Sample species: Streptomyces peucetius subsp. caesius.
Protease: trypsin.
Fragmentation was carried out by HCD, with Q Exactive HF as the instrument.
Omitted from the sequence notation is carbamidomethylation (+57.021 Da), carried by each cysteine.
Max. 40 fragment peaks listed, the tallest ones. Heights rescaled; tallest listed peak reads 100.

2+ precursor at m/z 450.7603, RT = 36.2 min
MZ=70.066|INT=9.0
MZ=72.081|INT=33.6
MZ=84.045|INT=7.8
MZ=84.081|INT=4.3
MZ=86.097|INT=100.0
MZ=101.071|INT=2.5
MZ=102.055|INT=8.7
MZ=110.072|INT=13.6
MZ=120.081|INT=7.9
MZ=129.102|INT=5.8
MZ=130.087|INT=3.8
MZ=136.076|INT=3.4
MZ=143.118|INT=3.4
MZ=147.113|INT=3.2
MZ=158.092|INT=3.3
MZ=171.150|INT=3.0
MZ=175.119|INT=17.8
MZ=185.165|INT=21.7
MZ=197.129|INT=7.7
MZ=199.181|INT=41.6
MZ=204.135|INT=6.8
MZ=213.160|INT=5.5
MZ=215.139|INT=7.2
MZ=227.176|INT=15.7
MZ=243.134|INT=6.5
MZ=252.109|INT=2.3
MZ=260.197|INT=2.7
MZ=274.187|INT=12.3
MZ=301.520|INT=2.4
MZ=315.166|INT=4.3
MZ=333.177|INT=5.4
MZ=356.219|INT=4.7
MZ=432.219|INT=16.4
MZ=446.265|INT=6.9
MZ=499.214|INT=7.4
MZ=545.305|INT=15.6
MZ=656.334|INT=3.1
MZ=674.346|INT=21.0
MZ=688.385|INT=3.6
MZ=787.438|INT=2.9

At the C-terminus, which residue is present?
Residue: arginine (R).

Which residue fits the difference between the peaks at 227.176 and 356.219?
With a residue mass of 129.043, glutamate (E) matches the gap of 129.043.

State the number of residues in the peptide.
Number of residues: 8.

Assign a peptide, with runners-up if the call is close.
LLELGAER (very strong)

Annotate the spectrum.
y_1 at 175.119; y_4 at 432.219; y_5 at 545.305; y_6 at 674.346; y_7 at 787.438; b_2 at 227.176; b_3 at 356.219; y_1-NH3 at 158.092; y_6-H2O at 656.334; a_2 at 199.181; LE-CO internal at 215.139; LE internal at 243.134; imm. E-H2O at 84.045; imm. L/I at 86.097; imm. E at 102.055

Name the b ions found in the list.
b2 and b3.